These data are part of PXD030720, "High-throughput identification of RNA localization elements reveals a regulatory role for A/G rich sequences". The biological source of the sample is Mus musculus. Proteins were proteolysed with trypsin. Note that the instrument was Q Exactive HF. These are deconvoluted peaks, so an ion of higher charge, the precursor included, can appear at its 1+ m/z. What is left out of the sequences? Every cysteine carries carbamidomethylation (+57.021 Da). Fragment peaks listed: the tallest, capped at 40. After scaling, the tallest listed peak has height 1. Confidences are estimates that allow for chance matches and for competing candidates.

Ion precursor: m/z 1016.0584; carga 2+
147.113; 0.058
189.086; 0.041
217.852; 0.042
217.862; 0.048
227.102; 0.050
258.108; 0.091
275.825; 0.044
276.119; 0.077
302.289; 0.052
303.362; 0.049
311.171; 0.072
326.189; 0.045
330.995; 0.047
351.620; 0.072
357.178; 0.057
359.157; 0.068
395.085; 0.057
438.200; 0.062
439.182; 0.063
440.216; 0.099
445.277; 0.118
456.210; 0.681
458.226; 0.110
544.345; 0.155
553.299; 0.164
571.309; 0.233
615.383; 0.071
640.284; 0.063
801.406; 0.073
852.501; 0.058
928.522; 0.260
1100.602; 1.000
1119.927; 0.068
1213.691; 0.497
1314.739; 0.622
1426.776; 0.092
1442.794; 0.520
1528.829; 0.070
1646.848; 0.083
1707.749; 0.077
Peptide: TSSVTLQTITAQNAAVQAVK, probability 99%
Modified residues: none | Elemental formula: C86H151N25O31 | Intensity explained: 64% | Bonds covered: 11 of 19 | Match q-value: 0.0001 | Source protein: MICOS complex subunit Mic60 (Immt, Q8CAQ8) | Protein's organism: Mus musculus | Stretches of unproven order: T1-S2, V4-L6, T10-A11, Q12-A14, Q17-V19
Fragment annotation: 147.113 = y1, 445.277 = y4, 544.345 = y5, 615.383 = y6, 928.522 = y9, 1100.602 = y11, 1213.691 = y12, 1314.739 = y13, 1442.794 = y14, 189.086 = b2, 276.119 = b3, 258.108 = b3-H2O, 357.178 = b4-H2O, 458.226 = b5-H2O, 571.309 = b6-H2O, 801.406 = b8-NH3